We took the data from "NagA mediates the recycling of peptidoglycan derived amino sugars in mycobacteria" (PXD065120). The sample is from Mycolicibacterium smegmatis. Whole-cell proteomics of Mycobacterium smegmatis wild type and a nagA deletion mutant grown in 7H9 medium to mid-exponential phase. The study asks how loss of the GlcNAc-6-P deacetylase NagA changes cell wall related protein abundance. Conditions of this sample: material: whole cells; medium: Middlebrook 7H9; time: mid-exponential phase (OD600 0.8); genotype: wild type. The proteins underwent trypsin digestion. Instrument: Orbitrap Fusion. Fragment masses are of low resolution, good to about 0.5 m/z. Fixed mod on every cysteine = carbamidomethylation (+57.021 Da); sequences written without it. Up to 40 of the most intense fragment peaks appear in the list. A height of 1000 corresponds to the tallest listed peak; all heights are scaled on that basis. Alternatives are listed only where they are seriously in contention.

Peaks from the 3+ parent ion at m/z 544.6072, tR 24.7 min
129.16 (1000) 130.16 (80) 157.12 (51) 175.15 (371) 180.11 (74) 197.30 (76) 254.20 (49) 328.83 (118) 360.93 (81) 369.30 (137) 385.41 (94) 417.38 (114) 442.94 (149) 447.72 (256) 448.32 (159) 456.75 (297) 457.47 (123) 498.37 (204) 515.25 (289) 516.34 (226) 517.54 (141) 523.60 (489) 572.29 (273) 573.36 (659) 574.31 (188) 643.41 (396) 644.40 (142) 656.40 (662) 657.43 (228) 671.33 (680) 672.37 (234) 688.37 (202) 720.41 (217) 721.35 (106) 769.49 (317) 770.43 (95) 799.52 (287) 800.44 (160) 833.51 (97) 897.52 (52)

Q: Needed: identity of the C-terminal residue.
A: Arginine, written R.

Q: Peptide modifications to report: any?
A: Yes, oxidation on M9.

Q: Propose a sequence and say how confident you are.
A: NREDGVKLM[+15.9949]GFGHR 99%

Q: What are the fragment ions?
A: 671.33 is b6 | 573.36 is y5 | 643.41 is a6 | 175.15 is y1 | 456.75 is b8^2+ | 515.25 is b4 | 799.52 is b7 | 572.29 is b5 | 672.37 is b6 isotope | 516.34 is y4 | 720.41 is y6 | 498.37 is y4-18 or b4-17 | 574.31 is y5 isotope | 800.44 is b7 isotope | 369.30 is y3 | 417.38 is y7^2+ | 721.35 is y6 isotope | 833.51 is y7 | 360.93 is y6^2+ | 254.20 is b2-17

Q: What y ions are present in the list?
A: y1, y3, y4, y5, y6 and y7.

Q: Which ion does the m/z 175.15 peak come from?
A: m/z 175.15 is identified as y1, representing the last residue (R), charge 1+.

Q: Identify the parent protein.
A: Citrate synthase (gltA, A0R417), residues 301 to 314.

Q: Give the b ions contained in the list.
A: b4, b5, b6, b7 and b8.